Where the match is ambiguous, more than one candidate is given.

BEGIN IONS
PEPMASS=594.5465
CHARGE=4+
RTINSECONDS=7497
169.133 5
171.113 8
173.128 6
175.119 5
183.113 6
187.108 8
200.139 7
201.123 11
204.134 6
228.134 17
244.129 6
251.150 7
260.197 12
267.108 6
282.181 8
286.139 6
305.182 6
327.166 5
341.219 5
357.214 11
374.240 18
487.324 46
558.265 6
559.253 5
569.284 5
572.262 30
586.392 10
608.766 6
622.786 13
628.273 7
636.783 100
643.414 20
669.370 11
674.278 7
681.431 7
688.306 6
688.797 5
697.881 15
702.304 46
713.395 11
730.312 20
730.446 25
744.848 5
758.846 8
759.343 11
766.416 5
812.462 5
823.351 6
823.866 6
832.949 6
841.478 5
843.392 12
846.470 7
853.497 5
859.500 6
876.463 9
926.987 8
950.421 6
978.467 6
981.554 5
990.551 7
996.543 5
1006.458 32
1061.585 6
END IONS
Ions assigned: 200.139 is internal-IN-CO; 228.134 is internal-IN; 244.129 is internal-SGV; 260.197 is y2; 267.108 is internal-HE; 341.219 is internal-INL; 357.214 is y3-NH3; 374.240 is y3; 487.324 is y4; 572.262 is b9++; 586.392 is y5; 628.273 is b10-NH3++; 636.783 is b10++; 643.414 is y6; 702.304 is b11++; 730.312 is b6; 730.446 is y7; 758.846 is b12++; 759.343 is b12++ isotope; 841.478 is y8-H2O; 843.392 is b7; 978.467 is a8; 1006.458 is b8
Potential peptides:
#1 (+57.02)-TREGNDLYHEMIESGVINLK, 40%
#2 TREGND(+57.02)LYHEMIESGVINLK, 25%
#3 TRE(+57.02)GNDLYHEMIESGVINLK, 5%
The site of the modification is ambiguous.

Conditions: Material from Mus musculus was analysed. Sample conditions: genotype: wild type. Enzymatic digestion was performed using trypsin. Spectra were recorded on Q Exactive Plus using HCD fragmentation.